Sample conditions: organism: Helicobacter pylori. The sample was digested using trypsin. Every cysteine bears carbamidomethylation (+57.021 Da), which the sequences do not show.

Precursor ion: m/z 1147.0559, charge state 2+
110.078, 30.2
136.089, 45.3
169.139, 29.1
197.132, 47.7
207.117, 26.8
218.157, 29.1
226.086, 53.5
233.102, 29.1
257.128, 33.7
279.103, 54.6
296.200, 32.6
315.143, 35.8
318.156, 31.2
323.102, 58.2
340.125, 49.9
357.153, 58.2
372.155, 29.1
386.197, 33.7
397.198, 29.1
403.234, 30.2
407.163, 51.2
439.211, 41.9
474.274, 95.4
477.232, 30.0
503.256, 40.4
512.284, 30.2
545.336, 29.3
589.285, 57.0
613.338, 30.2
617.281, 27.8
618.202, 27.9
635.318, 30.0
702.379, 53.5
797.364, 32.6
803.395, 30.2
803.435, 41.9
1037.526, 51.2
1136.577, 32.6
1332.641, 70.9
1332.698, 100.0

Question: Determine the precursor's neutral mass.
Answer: Evaluating 2 × (m/z − 1.00728) gives 2292.097 Da.

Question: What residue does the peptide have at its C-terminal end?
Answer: K = lysine.

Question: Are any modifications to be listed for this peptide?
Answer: Modifications to report: none.

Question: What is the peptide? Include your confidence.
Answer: VVYDQNNQPVVSFTLDAQGAK [99%]

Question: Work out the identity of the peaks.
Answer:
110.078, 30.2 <?>
136.089, 45.3 <?>
169.139, 29.1 <?>
197.132, 47.7 <?>
207.117, 26.8 <?>
218.157, 29.1 <y2>
226.086, 53.5 <?>
233.102, 29.1 <?>
257.128, 33.7 <int AQG>
279.103, 54.6 <?>
296.200, 32.6 <int PVV>
315.143, 35.8 <?>
318.156, 31.2 <?>
323.102, 58.2 <?>
340.125, 49.9 <?>
357.153, 58.2 <int QNN>
372.155, 29.1 <int DAQG>
386.197, 33.7 <y4-17>
397.198, 29.1 <?>
403.234, 30.2 <y4>
407.163, 51.2 <int YDQ>
439.211, 41.9 <?>
474.274, 95.4 <y5>
477.232, 30.0 <b4>
503.256, 40.4 <?>
512.284, 30.2 <?>
545.336, 29.3 <?>
589.285, 57.0 <y6>
613.338, 30.2 <?>
617.281, 27.8 <?>
618.202, 27.9 <?>
635.318, 30.0 <?>
702.379, 53.5 <y7>
797.364, 32.6 <?>
803.395, 30.2 <?>
803.435, 41.9 <y8>
1037.526, 51.2 <y10>
1136.577, 32.6 <y11>
1332.641, 70.9 <?>
1332.698, 100.0 <y13>

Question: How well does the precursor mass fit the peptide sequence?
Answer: Against the calculated m/z of 1147.0766, the error is -18.0 ppm.

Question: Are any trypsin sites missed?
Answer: No site was missed.

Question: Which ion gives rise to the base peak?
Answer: m/z 1332.698 = y13; the last 13 residues (PVVSFTLDAQGAK), charge 1+.